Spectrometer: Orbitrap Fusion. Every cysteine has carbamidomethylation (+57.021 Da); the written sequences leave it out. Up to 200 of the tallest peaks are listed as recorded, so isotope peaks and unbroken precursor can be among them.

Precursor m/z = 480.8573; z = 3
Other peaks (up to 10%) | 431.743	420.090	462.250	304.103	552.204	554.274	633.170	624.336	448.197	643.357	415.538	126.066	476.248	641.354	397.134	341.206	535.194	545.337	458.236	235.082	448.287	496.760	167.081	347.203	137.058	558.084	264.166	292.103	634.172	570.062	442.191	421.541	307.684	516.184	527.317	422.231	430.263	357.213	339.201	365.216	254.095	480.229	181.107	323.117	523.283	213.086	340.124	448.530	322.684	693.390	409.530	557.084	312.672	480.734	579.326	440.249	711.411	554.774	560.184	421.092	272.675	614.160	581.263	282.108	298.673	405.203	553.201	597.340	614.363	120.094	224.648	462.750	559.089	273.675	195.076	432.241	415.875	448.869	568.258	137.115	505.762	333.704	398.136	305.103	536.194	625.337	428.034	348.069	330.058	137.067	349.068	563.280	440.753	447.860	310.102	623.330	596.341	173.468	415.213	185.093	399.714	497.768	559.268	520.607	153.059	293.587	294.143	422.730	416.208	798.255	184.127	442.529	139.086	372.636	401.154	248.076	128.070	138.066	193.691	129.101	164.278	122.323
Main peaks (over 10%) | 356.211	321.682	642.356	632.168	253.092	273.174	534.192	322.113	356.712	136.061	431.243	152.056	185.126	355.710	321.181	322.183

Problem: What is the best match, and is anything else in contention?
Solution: HDS[Phospho]PDPS[Phospho]PPR[Label:13C(6)15N(4)]R[Label:13C(6)15N(4)] - 0.99

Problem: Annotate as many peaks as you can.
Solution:
mz,ion
185.13,y1
448.29,y3
224.65,y3++
545.34,y4
273.17,y4++
405.20,y6++
253.09,b2
420.09,b3
632.17,b5
614.36,y5-H3PO4
307.68,y5-H3PO4++
711.41,y6-H3PO4
356.21,y6-H3PO4++
462.25,y8-H3PO4++
235.08,b2-H2O
322.11,b3-H3PO4
534.19,b5-H3PO4
614.16,b5-H2O
448.20,parent-H3PO4+++
185.09,internal PD-CO
213.09,internal PD
264.17,internal PR[Label:13C(6)15N(4)]
254.10,b2 M+1
273.68,y4++ M+1
323.12,b3-H3PO4 M+1
356.71,y6-H3PO4++ M+1
357.21,y6-H3PO4++ M+2
421.09,b3 M+1
448.53,parent-H3PO4+++ M+1
448.87,parent-H3PO4+++ M+2
462.75,y8-H3PO4++ M+1
535.19,b5-H3PO4 M+1
536.19,b5-H3PO4 M+2
633.17,b5 M+1
634.17,b5 M+2

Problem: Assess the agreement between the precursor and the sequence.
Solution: Taking 480.8572 as the calculated m/z, the error equals +0.1 ppm.

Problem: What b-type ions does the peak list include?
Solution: b2, b3 and b5.